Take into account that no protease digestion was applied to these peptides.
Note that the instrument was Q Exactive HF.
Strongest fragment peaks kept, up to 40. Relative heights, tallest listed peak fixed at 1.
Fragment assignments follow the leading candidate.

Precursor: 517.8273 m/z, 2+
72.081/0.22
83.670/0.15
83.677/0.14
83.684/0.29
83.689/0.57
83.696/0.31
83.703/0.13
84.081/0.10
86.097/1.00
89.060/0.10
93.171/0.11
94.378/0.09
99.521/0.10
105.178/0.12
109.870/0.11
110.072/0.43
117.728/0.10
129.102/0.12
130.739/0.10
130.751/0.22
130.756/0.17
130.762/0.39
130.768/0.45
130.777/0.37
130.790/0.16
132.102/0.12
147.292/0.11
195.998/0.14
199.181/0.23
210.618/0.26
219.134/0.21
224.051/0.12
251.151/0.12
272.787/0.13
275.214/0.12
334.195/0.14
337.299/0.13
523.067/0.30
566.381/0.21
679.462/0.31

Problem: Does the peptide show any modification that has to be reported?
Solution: No, there is none to report.

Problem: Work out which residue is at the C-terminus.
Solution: Leucine or isoleucine, symbol L/I.

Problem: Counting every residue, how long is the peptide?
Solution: A total of 9 residues.

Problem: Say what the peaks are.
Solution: 132.102 (y1 +L); 219.134 (y2 +S); 566.381 (b5); 679.462 (b6 +L); 84.081 (imm. K-NH3); 86.097 (imm. L/I); 110.072 (imm. H)

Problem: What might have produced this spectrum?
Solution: {"KRPAILHSL": 0.95}

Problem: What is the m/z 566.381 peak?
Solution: The ion observed at m/z 566.381 is b5. It represents the first 5 residues (KRPAI), charge 1+.

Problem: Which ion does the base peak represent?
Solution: What appears at m/z 86.097 is imm. L/I, namely the immonium ion of leucine or isoleucine.

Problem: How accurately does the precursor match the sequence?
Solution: Calculated m/z: 517.8271; error: +0.4 ppm.